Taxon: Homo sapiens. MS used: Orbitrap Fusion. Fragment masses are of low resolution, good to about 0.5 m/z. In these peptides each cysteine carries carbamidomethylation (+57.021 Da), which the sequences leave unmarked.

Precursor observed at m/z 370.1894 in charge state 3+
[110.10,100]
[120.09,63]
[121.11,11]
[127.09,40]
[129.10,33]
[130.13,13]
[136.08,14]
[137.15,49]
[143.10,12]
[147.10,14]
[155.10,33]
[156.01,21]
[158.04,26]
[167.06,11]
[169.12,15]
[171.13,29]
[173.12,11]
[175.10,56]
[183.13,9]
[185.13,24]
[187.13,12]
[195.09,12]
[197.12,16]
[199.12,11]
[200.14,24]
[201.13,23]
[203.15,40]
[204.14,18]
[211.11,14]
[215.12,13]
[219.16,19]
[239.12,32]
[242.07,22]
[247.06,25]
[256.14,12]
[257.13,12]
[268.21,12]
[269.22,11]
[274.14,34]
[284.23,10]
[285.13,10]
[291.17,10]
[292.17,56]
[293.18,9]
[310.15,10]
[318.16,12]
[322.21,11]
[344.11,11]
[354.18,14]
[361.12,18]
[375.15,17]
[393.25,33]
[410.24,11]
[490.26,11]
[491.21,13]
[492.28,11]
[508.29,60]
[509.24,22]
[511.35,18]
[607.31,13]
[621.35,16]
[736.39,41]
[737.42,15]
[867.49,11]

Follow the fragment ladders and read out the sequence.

Neutral mass 1107.546 Da (precursor m/z 370.1894, 3+).

Reading the y ions from the C-terminus, with water plus a proton (19.018) as the start:
y? 155.10: +136.08 = a gap (residues unknown)
y? 292.17: +137.07 = H
y? 393.25: +101.08 = T
y? 508.29: +115.04 = D
y? 621.35: +113.06 = L/I
y? 736.39: +115.04 = D
y? 867.49: +131.10 = M
From the last y ion to the whole peptide (MH+): 241.06 = possibly K/Q + L/I (order not shown)

b series, read from the N-terminus, starting from a proton (1.007):
b2 171.13: +170.12 = possibly A + V, or G + L/I (order not shown)
b3 242.07: +70.94 = A

Together the steps give <gap 170.12>AMDLDTH<gap 136.08>, with each open stretch written as its mass. Mass does not tell L from I, so L stands for either.

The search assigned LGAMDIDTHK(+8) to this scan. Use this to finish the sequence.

LG accounts for the 170.12 gap (calc. 170.106).
K(+8) accounts for the 136.08 gap (calc. 136.109).
Peptide mass: 1107.547 Da (calculated).

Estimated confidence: 0.99
Peak assignments: 155.10 [y1 +K(+8)], 292.17 [y2 +H], 393.25 [y3 +T], 197.12 [y3++], 508.29 [y4 +D], 621.35 [y5 +I], 736.39 [y6 +D], 867.49 [y7 +M], 171.13 [b2 +LG], 242.07 [b3 +A], 137.15 [y1-H2O], 274.14 [y2-H2O], 490.26 [y4-H2O], 491.21 [y4-NH3], 143.10 [a2], 110.10 [immonium H], 509.24 [y4 isotope], 737.42 [y6 isotope]